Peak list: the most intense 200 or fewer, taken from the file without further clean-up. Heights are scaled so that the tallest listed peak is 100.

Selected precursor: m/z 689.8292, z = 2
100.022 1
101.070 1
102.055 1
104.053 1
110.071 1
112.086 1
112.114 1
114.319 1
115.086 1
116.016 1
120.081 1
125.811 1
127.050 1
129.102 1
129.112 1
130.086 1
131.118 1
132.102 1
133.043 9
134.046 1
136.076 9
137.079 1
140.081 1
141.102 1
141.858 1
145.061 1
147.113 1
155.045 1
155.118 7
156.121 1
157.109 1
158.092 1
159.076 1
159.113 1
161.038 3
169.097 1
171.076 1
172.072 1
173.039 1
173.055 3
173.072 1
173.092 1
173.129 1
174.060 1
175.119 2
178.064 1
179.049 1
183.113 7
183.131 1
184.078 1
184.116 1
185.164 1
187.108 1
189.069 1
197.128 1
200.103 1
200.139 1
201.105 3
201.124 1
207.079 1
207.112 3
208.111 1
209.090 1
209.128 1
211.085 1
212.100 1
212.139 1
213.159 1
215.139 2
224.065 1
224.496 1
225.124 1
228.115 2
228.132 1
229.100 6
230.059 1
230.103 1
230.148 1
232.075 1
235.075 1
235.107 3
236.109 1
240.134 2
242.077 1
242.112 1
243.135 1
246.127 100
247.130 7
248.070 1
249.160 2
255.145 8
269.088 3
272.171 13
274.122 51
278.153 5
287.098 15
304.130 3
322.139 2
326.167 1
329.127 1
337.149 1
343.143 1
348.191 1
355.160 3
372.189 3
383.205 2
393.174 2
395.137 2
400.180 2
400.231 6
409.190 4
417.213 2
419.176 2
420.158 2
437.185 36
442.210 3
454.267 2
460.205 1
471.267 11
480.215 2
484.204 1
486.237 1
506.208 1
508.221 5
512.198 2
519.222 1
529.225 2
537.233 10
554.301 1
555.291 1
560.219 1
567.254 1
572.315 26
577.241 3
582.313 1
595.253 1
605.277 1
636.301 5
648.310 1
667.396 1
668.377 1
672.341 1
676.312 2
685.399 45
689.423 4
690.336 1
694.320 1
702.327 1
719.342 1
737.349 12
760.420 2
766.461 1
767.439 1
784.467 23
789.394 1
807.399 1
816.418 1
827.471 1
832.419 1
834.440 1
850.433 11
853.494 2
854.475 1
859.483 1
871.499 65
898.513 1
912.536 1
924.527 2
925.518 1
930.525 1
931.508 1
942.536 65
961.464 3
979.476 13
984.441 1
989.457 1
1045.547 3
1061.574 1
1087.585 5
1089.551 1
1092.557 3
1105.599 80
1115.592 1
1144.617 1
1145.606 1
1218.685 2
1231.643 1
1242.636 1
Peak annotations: 102.055 = imm. E | 104.053 = imm. M | 129.102 = y1-H2O | 130.086 = y1-NH3 | 145.061 = a2 | 147.113 = y1 | 155.045 = b2-H2O | 173.055 = b2 | 269.088 = b3-H2O | 278.153 = y2 | 287.098 = b3 | 372.189 = a4 | 400.180 = b4 | 480.215 = y4 | 512.198 = b5-NH3 | 519.222 = y5-H2O | 529.225 = b5 | 537.233 = y5 | 636.301 = y6 | 719.342 = y7-H2O | 737.349 = y7 | 832.419 = y8-H2O | 850.433 = y8 | 961.464 = y9-H2O | 979.476 = y9 | 1092.557 = y10
Suggested sequence: DGNIEITVGSDMK
Confidence: fairly high
PTMs: none; Elemental formula: C56H95N15O23S; Monoisotopic mass: 1377.6446 Da; Mass error: -0.5 ppm; Measured neutral mass: 1377.644 Da

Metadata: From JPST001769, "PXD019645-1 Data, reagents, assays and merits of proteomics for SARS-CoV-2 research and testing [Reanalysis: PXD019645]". The digestion used trypsin. Acquired on Orbitrap Fusion Lumos.